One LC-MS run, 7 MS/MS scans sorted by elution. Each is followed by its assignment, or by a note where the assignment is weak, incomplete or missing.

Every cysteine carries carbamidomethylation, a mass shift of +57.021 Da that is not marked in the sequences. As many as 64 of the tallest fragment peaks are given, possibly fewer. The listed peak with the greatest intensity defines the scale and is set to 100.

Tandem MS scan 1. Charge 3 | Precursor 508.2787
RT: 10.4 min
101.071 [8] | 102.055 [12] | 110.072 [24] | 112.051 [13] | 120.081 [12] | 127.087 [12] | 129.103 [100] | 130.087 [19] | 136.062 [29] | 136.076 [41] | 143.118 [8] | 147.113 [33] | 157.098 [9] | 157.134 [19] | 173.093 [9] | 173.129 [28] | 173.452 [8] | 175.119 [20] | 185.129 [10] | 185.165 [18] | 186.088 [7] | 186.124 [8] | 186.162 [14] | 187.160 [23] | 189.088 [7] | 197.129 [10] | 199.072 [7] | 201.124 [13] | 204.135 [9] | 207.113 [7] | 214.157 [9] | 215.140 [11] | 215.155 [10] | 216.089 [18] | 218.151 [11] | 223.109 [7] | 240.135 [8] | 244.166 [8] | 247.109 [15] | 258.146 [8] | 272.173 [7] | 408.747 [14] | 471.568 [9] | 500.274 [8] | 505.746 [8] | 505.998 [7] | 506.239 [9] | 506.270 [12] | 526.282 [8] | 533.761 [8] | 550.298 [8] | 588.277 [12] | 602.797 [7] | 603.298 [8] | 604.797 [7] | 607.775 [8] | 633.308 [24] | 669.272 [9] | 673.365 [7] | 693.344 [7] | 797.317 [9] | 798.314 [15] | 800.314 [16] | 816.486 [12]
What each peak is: -
Best match: unassigned

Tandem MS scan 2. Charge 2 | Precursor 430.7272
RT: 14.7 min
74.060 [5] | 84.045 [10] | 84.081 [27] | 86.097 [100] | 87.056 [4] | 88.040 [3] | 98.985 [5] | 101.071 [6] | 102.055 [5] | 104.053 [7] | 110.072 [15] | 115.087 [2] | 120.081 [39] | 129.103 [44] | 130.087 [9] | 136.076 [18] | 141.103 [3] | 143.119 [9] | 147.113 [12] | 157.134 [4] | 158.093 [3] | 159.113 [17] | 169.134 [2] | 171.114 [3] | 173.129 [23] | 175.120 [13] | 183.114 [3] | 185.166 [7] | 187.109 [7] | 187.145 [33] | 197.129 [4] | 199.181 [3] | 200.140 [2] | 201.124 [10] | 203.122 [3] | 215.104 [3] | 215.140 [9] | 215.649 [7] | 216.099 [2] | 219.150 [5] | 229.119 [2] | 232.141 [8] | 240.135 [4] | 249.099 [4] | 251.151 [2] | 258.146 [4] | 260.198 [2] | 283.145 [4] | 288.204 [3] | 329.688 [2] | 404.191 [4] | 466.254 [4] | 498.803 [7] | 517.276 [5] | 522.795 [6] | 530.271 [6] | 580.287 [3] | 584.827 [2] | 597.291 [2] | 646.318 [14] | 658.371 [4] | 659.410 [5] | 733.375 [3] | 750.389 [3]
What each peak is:
175.120: y1+
232.141: y2+
404.191: y4+
517.276: y5+
646.318: y6+
215.140: b2+
158.093: y1-NH3+
197.129: b2-H2O+
74.060: a1+
187.145: a2+
84.045: E-H2O immonium
86.097: L/I immonium
88.040: D immonium
102.055: E immonium
Best match: TIELGDGR
Assignment confidence: 70%

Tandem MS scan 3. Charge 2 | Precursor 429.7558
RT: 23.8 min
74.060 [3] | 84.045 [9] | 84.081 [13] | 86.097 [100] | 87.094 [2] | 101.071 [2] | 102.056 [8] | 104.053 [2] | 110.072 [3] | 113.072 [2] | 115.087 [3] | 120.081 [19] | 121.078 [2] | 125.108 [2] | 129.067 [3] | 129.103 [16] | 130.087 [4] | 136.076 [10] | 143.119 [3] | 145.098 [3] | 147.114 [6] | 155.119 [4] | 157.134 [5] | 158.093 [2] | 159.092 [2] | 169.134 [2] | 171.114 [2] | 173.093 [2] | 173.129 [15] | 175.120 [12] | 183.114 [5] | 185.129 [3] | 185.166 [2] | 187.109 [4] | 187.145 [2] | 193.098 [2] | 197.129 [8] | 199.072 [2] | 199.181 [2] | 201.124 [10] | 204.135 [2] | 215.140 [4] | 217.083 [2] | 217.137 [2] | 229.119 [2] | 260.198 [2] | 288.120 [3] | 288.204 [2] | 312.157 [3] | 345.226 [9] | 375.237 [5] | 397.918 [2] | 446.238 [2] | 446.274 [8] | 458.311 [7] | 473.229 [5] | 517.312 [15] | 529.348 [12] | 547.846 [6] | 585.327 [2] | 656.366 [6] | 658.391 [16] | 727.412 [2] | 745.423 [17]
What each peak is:
175.120: y1+
288.204: y2+
345.226: y3+
458.311: y4+
529.348: y5+
658.391: y6+
745.423: y7+
201.124: b2+
158.093: y1-NH3+
727.412: y7-H2O+
183.114: b2-H2O+
312.157: b3-H2O+
173.129: a2+
143.119: int. LG-CO
157.134: int. AL-CO
171.114: int. LG
185.129: int. AL
199.072: int. SE-H2O
217.083: int. SE
288.120: int. SEA
84.045: E-H2O immonium
86.097: L/I immonium
102.056: E immonium
Best match: LSEALGLR
Assignment confidence: 99%
Modified residues: none; Elemental formula: C37H67N11O12; Mass error: -0.0 ppm; Bonds covered: 7 of 7; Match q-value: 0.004

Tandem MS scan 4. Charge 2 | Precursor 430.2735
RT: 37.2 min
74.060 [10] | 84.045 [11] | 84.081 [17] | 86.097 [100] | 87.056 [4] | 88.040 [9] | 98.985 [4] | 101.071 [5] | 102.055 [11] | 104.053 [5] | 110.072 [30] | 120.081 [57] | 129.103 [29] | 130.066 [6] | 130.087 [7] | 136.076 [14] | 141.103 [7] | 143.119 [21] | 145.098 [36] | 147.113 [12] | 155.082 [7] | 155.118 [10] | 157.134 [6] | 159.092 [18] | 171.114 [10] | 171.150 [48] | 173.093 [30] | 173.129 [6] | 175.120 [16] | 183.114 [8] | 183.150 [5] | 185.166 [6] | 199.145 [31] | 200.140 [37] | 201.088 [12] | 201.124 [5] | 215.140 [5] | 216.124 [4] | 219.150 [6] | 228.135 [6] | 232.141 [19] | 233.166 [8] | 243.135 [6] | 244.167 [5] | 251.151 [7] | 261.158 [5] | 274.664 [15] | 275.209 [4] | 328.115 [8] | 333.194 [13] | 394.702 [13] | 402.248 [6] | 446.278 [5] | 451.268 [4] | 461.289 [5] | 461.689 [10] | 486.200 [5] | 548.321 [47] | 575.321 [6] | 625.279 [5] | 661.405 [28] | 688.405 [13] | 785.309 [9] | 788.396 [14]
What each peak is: -
Best match: not identified

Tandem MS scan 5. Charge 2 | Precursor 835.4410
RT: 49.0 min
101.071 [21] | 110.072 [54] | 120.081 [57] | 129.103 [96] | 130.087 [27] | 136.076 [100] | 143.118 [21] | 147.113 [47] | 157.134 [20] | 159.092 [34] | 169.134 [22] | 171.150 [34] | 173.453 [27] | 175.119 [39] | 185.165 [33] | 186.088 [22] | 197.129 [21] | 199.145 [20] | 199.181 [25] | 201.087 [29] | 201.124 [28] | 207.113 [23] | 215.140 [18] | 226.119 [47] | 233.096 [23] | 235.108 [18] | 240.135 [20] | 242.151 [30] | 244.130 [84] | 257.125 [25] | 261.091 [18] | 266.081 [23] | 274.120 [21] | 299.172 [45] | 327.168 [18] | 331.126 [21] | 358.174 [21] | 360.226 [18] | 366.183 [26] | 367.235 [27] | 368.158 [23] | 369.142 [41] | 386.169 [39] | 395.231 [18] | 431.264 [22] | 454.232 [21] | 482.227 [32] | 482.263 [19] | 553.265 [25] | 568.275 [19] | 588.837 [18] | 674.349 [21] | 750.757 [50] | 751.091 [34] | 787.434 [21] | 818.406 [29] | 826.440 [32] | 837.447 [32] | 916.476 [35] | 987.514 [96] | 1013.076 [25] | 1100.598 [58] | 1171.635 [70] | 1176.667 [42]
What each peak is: -
Best match: unassigned

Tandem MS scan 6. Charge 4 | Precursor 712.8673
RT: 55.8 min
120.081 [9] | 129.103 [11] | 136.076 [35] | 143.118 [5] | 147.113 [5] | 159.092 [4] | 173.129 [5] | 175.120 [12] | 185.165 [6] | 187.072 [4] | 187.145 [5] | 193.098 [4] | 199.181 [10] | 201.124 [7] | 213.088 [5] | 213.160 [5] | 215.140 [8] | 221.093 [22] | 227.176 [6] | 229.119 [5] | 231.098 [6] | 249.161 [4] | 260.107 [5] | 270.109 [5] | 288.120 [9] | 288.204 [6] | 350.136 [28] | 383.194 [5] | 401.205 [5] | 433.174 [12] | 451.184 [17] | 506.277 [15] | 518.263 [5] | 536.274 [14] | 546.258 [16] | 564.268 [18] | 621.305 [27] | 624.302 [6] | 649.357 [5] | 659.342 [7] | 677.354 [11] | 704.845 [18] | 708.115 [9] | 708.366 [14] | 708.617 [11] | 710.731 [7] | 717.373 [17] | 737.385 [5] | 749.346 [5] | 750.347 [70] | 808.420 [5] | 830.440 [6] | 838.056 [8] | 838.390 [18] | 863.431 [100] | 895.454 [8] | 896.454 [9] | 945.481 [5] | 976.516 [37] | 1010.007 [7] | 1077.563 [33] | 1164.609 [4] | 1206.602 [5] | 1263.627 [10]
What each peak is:
175.120: y1+
288.204: y2+
506.277: y4+
717.373: y7+
945.481: y9+
231.098: b2+
1010.007: b18++
213.088: b2-H2O+
1206.602: b23-H2O++
708.366: parent-H2O++++
708.617: parent-NH3++++
Best match: ETVQKPGVSHEEIIENIDIGGPSMLR
Assignment confidence: 90%
Modified residues: none; Elemental formula: C122H202N34O42S; Mass error: -1.2 ppm; Bonds covered: 7 of 25; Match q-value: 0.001

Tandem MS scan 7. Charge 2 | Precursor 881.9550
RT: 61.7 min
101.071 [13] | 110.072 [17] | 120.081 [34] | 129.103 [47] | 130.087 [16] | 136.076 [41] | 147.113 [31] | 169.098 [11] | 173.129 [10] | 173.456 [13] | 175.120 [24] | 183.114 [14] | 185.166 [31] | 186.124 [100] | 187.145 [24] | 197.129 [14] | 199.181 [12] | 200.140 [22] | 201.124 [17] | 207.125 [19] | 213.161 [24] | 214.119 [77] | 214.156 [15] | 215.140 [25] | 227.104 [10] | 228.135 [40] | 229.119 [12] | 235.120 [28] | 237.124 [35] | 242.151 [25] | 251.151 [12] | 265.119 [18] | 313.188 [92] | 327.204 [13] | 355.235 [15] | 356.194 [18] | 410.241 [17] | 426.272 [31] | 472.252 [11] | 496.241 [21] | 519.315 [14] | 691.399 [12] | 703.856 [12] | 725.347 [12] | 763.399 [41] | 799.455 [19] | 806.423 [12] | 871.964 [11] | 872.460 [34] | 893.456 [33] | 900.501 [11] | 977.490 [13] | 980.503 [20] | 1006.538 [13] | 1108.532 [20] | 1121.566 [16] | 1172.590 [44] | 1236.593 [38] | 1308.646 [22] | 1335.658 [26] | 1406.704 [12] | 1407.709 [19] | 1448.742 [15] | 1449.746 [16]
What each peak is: -
Best match: unidentified
A peptide near this m/z would explain some peaks: NVVLVDDISDTAGTITK (2+), giving y1+ 147.113, b2+ 214.119, b3+ 313.188, b4+ 426.272, y5+ 519.315, y7+ 691.399, y8+ 806.423, y9+ 893.456, y10+ 1006.538, y11+ 1121.566, y12+ 1236.593, y13+ 1335.658, y14+ 1448.742

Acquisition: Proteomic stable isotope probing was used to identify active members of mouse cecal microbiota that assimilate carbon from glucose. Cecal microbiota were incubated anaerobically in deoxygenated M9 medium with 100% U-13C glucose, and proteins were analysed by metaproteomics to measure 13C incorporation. Proteins extracted from anaerobic cultures, FASP trypsin digestion (30 kDa filters), desalted; 1 µg peptides on XSelect CSH C18 nanoLC, 90 min gradient, Orbitrap Fusion DDA, HCD MS2 at 30,000 resolution, 5 m/z isolation window. Sample conditions: organism: mouse cecal microbiota; treatment: 100% U-13C glucose labelling; medium: deoxygenated M9 medium with 0.3 g/L sodium thioglycolate; setting: anaerobic incubation. The protease here was trypsin. Mass spectrometer: Orbitrap Fusion Lumos. Fragmentation method: HCD.